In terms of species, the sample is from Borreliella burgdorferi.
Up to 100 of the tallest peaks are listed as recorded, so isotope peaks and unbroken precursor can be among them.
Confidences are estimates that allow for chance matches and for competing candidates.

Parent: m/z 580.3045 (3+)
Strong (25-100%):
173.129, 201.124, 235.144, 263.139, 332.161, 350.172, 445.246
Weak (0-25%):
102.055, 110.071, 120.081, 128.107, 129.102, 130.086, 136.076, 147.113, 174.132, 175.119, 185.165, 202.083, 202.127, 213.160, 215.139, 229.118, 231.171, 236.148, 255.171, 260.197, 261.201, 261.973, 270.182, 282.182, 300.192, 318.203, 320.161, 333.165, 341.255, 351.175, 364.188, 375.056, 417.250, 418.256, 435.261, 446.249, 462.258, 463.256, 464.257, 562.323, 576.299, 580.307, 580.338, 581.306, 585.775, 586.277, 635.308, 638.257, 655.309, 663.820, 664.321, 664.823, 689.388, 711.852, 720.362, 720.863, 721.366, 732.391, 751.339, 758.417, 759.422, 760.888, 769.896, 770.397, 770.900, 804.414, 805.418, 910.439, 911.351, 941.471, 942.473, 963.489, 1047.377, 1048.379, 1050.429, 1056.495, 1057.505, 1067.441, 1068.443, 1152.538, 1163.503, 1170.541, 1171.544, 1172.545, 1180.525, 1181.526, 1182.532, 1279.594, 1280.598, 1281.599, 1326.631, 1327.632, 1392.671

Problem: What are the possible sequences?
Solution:
1. SIVIFC[Carbamidomethyl]YM[Oxidation]FSKSIK - 99%

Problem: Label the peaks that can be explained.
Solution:
  147.11 y1
  260.20 y2
  1326.63 y10
  663.82 y10++
  769.90 y12++
  201.12 b2
  300.19 b3
  1392.67 b11
  129.10 y1-H2O
  130.09 y1-NH3
  655.31 y10-NH3++
  711.85 y11-NH3++
  760.89 y12-H2O++
  282.18 b3-H2O
  173.13 a2
  580.31 precursor+++
  185.17 internal IV-CO
  213.16 internal IV
  120.08 immonium F
  136.08 immonium Y
  174.13 a2 isotope
  202.13 b2 isotope
  261.20 y2 isotope
  664.32 y10++ isotope
  664.82 y10++ 2nd isotope
  770.40 y12++ isotope
  770.90 y12++ 2nd isotope
  1327.63 y10 isotope

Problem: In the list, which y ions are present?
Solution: y1, y2, y10 and y12.

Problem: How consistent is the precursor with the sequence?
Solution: Since the calculated m/z is 580.3017, the error works out to +4.8 ppm.

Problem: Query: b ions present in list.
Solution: b2, b3 and b11.

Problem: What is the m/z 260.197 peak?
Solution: m/z 260.197 represents y2, namely the last 2 residues (IK), charge 1+.